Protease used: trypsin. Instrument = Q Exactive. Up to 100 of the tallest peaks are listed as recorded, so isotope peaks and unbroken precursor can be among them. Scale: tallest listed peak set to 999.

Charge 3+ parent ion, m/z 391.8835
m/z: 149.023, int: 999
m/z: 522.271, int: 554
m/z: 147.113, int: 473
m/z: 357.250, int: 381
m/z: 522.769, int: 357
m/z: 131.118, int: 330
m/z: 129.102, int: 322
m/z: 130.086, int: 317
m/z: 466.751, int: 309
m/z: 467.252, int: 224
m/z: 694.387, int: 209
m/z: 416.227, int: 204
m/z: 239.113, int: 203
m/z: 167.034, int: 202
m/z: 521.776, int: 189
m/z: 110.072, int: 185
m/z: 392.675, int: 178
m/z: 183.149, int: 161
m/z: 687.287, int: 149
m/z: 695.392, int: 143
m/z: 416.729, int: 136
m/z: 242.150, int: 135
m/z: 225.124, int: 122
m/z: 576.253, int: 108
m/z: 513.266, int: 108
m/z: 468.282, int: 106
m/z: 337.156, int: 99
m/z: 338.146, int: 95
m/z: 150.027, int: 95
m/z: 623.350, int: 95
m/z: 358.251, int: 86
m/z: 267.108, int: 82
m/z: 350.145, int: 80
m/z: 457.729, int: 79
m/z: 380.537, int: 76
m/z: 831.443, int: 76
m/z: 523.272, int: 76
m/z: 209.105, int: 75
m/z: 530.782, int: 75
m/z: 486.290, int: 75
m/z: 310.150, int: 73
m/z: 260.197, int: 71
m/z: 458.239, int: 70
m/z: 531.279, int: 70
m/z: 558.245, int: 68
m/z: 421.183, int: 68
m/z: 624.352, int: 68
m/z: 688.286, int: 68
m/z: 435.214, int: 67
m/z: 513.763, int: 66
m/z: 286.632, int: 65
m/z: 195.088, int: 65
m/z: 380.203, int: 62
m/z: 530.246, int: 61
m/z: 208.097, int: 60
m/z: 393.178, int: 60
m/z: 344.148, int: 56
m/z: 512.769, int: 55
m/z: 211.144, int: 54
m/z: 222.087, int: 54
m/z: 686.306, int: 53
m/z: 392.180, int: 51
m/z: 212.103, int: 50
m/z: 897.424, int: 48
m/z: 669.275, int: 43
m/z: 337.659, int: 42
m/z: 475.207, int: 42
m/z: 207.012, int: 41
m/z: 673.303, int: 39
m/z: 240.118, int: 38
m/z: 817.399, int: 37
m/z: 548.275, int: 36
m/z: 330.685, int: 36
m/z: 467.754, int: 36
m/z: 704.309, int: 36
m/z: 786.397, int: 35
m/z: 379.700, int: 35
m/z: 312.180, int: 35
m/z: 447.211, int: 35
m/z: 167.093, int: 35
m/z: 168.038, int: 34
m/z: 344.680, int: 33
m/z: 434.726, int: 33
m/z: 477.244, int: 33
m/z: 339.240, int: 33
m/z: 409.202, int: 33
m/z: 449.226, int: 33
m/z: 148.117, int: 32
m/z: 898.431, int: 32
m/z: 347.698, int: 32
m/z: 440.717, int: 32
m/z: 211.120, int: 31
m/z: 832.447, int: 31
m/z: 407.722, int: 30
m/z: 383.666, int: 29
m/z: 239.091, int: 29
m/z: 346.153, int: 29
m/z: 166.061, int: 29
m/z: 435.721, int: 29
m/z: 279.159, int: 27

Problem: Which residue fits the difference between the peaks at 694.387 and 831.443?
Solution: The gap is 137.056, which matches histidine (H), residue mass 137.059.

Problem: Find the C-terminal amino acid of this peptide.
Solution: K, that is, lysine.

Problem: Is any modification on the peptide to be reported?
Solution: No modification to report.

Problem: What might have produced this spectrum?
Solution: LQTHAHEPIK (firm, 99%)

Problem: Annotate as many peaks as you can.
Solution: [(110.072, "Imm-H"), (129.102, "y1-H2O"), (130.086, "y1-NH3"), (147.113, "y1"), (148.117, "y1 M+1"), (183.149, "PI-CO internal"), (209.105, "HA internal"), (211.120, "TH-CO internal"), (211.144, "PI internal"), (225.124, "b2-NH3"), (239.113, "TH internal"), (240.118, "TH internal M+1"), (242.150, "b2"), (260.197, "y2"), (267.108, "HE internal"), (310.150, "THA internal"), (312.180, "y5++"), (338.146, "AHE internal"), (339.240, "y3-H2O"), (344.680, "b6++"), (347.698, "y6++"), (357.250, "y3"), (358.251, "y3 M+1"), (409.202, "b7++"), (416.227, "y7++"), (416.729, "y7++ M+1"), (447.211, "THAH internal"), (457.729, "b8++"), (458.239, "y8-NH3++"), (466.751, "y8++"), (467.252, "y8++ M+1"), (467.754, "y8++ M+2"), (468.282, "y4-H2O"), (475.207, "HAHE internal"), (477.244, "HEPI internal"), (486.290, "y4"), (521.776, "y9-H2O++"), (522.271, "y9-NH3++"), (522.769, "y9-NH3++ M+1"), (523.272, "y9-NH3++ M+2"), (530.782, "y9++"), (531.279, "y9++ M+1"), (623.350, "y5"), (624.352, "y5 M+1"), (694.387, "y6"), (695.392, "y6 M+1"), (817.399, "b7"), (831.443, "y7"), (832.447, "y7 M+1"), (897.424, "b8-NH3"), (898.431, "b8-NH3 M+1")]

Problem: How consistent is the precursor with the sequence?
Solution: Referenced to the computed m/z of 391.8840, the error is -1.3 ppm.

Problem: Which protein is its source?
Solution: Ribosome hibernation promoting factor (raiA, A0AAW9D015, Burkholderia thailandensis), residues 97 to 106.

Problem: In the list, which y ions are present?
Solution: y1, y2, y3, y4, y5, y6, y7, y8 and y9.